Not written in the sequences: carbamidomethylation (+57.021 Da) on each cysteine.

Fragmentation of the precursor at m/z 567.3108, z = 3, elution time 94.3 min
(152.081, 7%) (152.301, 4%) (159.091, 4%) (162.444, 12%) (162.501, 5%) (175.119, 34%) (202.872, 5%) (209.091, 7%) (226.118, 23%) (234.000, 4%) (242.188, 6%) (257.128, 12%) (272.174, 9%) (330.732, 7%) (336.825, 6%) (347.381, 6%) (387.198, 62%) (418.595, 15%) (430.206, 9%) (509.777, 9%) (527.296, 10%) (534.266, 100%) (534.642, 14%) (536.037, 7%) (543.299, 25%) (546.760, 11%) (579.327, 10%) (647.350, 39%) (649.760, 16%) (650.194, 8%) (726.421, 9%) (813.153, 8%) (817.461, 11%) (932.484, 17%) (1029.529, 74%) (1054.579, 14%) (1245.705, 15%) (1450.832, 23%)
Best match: DKWLKPDGLIFPDR [99%]
Modified residues: none
Molecular formula: C80H122N20O21
Calculated mass: 1698.9093 Da
Bond coverage: 9 of 13
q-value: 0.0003
From protein: type I protein arginine methyltransferase (LOC113047281, A0A6P6JX74)
What each peak is:
(152.081, 7%) [unassigned] (152.301, 4%) [unassigned] (159.091, 4%) [imm W] (162.444, 12%) [unassigned] (162.501, 5%) [unassigned] (175.119, 34%) [y1] (202.872, 5%) [unassigned] (209.091, 7%) [unassigned] (226.118, 23%) [b2-H2O] (234.000, 4%) [unassigned] (242.188, 6%) [int LK] (257.128, 12%) [unassigned] (272.174, 9%) [unassigned] (330.732, 7%) [unassigned] (336.825, 6%) [unassigned] (347.381, 6%) [unassigned] (387.198, 62%) [y3] (418.595, 15%) [unassigned] (430.206, 9%) [b3] (509.777, 9%) [unassigned] (527.296, 10%) [b9++] (534.266, 100%) [y4] (534.642, 14%) [unassigned] (536.037, 7%) [unassigned] (543.299, 25%) [b4] (546.760, 11%) [unassigned] (579.327, 10%) [y10++] (647.350, 39%) [y5] (649.760, 16%) [unassigned] (650.194, 8%) [unassigned] (726.421, 9%) [unassigned] (813.153, 8%) [unassigned] (817.461, 11%) [y7] (932.484, 17%) [y8] (1029.529, 74%) [y9] (1054.579, 14%) [unassigned] (1245.705, 15%) [unassigned] (1450.832, 23%) [unassigned]

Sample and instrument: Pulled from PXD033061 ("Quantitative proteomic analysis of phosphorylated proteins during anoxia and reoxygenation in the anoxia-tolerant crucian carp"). Source species: Carassius carassius. Recorded for this sample: material: brain; extract: phosphopeptides (TiO2 enrichment). The protease used was trypsin. Run on Q Exactive.